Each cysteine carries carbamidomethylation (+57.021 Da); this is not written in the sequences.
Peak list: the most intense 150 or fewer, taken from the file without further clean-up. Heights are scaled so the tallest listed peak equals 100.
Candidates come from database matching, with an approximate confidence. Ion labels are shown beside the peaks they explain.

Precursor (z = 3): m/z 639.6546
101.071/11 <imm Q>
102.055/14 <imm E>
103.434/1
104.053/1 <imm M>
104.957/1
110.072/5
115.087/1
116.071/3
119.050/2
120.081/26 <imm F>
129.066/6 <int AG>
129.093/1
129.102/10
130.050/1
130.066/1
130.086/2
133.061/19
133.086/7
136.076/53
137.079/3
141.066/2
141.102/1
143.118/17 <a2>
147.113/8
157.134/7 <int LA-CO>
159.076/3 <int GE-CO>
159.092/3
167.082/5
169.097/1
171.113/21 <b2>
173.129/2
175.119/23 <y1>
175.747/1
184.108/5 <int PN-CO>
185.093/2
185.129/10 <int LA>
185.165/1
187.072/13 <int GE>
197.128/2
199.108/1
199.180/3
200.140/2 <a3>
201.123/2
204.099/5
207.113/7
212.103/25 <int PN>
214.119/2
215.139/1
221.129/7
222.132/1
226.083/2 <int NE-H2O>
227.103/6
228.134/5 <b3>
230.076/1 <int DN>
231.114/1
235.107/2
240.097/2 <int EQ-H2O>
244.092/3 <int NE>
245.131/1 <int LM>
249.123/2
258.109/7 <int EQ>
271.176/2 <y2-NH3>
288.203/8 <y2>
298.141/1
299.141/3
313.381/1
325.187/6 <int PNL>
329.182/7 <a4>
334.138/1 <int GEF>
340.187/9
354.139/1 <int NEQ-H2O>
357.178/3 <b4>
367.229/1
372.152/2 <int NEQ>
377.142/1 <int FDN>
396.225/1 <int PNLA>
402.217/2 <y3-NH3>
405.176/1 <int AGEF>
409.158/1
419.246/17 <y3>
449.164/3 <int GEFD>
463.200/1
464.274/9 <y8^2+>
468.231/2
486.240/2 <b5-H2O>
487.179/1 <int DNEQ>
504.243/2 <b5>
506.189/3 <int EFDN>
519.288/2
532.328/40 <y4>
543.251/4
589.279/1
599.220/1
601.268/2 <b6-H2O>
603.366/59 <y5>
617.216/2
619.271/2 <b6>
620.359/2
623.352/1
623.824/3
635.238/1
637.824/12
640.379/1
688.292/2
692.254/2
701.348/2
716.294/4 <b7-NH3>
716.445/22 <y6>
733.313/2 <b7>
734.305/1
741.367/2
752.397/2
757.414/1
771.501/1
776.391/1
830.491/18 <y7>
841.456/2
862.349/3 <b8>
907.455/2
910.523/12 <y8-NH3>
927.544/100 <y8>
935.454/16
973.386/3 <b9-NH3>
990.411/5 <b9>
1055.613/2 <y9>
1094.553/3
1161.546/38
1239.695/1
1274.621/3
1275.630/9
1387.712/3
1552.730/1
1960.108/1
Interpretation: VAGEFDNEQPNLALMIR (99%)
Chemical formula: C83H133N23O27S; Error: -2.2 ppm; Intensity explained: 63%; Bond coverage: 15 of 16; Taxon: Trypanosoma brucei; Measured neutral mass: 1915.942 Da

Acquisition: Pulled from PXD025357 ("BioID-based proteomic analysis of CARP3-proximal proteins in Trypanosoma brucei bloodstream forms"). The biological source of the sample is Trypanosoma brucei. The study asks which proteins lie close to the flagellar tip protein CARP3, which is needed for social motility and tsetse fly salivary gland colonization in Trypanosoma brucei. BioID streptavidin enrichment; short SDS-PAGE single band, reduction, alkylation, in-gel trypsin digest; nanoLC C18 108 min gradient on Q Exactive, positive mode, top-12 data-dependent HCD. Experimental condition: material: cells; time: bloodstream form. Proteolysis was carried out with trypsin. Mass spectrometer: Q Exactive. Multiply charged fragments may be listed at their singly charged m/z, since the data were charge-deconvoluted.